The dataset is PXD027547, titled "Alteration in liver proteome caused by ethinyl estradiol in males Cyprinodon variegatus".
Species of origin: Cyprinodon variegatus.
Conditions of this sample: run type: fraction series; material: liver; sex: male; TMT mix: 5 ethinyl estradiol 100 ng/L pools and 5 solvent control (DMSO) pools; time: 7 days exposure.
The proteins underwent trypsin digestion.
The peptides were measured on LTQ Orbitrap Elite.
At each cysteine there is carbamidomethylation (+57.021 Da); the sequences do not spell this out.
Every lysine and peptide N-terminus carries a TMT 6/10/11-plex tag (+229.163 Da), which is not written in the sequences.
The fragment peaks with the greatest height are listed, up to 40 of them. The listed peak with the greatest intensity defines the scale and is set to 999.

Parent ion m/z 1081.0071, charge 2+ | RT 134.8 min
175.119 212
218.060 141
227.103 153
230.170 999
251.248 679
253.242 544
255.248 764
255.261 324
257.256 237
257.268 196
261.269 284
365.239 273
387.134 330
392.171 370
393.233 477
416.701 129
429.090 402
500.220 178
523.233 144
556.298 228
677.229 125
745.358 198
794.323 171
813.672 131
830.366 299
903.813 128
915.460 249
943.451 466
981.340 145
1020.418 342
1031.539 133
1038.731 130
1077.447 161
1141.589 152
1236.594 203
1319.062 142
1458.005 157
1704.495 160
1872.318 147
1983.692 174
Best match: YYGCGLVVPECLEGCR (99%)
Modifications: only the fixed ones
Chemical formula: C90[13C]4H146N23[15N]O28S3
Calculated mass: 2160.0005 Da
Error: -0.4 ppm
From protein: Arsenite methyltransferase (A0A3Q2GNH6)
Precursor neutral mass: 2160.000 Da
Stretches of unproven order: G3-G5, P9-E10, C11-E13, G14-C15
Peak assignments: [(175.119, "y1"), (230.170, "cleaved tag"), (365.239, "a1"), (387.134, "PEC internal"), (392.171, "y3"), (393.233, "b1"), (500.220, "PECL internal"), (556.298, "b2"), (794.323, "y6"), (830.366, "b5"), (915.460, "a6"), (943.451, "b6"), (1020.418, "y8"), (1141.589, "b8")]